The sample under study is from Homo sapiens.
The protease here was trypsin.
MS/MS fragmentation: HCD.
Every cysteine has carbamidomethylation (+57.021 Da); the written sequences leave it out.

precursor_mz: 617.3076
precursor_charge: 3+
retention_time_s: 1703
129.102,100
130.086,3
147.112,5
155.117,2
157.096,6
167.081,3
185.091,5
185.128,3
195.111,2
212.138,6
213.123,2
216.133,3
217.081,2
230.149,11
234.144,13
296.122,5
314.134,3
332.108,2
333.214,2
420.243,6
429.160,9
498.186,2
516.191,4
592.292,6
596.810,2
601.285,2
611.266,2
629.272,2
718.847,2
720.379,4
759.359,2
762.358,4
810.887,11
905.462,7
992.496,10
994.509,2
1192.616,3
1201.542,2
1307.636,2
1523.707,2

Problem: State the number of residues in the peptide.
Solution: The peptide is 18 residues long.

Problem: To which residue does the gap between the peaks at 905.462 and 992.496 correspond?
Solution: For a gap of 87.034, the match is serine (S), with residue mass 87.032.

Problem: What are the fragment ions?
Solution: y1 +K = 147.112, y2 +S = 234.144, y3 +V = 333.214, y4 +S = 420.243, y6 +GD = 592.292, y7 +K = 720.379, y9 +GQ = 905.462, y10 +S = 992.496, y12 +SL = 1192.616, y12++ = 596.810, y13 +D = 1307.636, y14++ +E = 718.847, y15 +S = 1523.707, y15++ = 762.358, y16++ +P = 810.887, b2 +TK = 230.149, b15++ = 759.359, y1-H2O = 129.102, y1-NH3 = 130.086, y2-H2O = 216.133, b2-H2O = 212.138, b2-NH3 = 213.123, int PS-CO = 157.096, int PS-H2O = 167.081, int PS = 185.091, int SE = 217.081, int PSE-H2O = 296.122, int PSE = 314.134, int SED = 332.108, int PSED = 429.160, int PSEDS = 516.191, int PSEDSL = 629.272

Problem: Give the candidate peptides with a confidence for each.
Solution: {"TKPSEDSLSGQKGDSVSK": 0.99}

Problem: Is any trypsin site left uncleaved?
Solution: 1, located after K12.

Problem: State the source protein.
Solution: RNA-binding protein FXR2 (FXR2, P51116), residues 631 to 648.

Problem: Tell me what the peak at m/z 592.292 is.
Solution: Ion: y6. m/z: 592.292. Corresponds to the last 6 residues (GDSVSK), charge 1+.

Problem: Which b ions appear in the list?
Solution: b2 and b15.